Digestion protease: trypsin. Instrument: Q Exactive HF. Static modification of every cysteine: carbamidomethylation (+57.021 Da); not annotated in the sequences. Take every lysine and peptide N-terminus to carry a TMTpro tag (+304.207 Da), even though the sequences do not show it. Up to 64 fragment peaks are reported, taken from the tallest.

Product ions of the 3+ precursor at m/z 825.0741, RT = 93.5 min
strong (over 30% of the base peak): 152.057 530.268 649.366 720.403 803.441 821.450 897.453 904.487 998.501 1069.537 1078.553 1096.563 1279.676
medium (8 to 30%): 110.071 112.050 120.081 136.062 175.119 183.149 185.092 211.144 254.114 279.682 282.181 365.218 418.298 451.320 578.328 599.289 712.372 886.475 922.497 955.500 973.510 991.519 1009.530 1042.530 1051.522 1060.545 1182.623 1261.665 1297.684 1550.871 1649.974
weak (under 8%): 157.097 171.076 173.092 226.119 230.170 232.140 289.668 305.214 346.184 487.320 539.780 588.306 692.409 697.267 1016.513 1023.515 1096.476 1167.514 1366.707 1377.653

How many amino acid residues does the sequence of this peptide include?
It contains 21 residues.

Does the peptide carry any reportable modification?
Yes. On the peptide: phosphorylation on S16.

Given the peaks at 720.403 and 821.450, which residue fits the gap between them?
The interval measures 101.047 and matches threonine (T), residue mass 101.048.

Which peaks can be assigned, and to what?
157.097 -> int SP-28, 173.092 -> int AT, 175.119 -> y_1, 183.149 -> int PL-28, 185.092 -> int SP, 211.144 -> int PL, 232.140 -> y_2, 282.181 -> int PLA, 305.214 -> intact tag, 346.184 -> y_3, 418.298 -> b_1, 530.268 -> y_5, 578.328 -> b_2, 599.289 -> y_6-98, 649.366 -> b_3, 692.409 -> a_4, 697.267 -> y_6, 712.372 -> y_7-98, 720.403 -> b_4, 803.441 -> b_5-18, 821.450 -> b_5, 897.453 -> y_9-98, 904.487 -> b_6-18, 922.497 -> b_6, 991.519 -> b_7-18, 998.501 -> y_10-98, 1009.530 -> b_7, 1069.537 -> y_11-98, 1078.553 -> b_8-18, 1096.476 -> y_10, 1096.563 -> b_8, 1167.514 -> y_11, 1182.623 -> y_12-98, 1279.676 -> y_13-98, 1366.707 -> y_14-98, 1377.653 -> y_13

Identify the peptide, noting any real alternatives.
LCAATTSSPLATANLS(+79.97)PSNGR - 99%

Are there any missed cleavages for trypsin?
No, none.

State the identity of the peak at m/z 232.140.
m/z 232.140 represents y_2, namely the last 2 residues (GR), charge 1+.

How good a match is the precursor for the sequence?
Theoretical m/z = 825.0741, thus error = 0.0 ppm.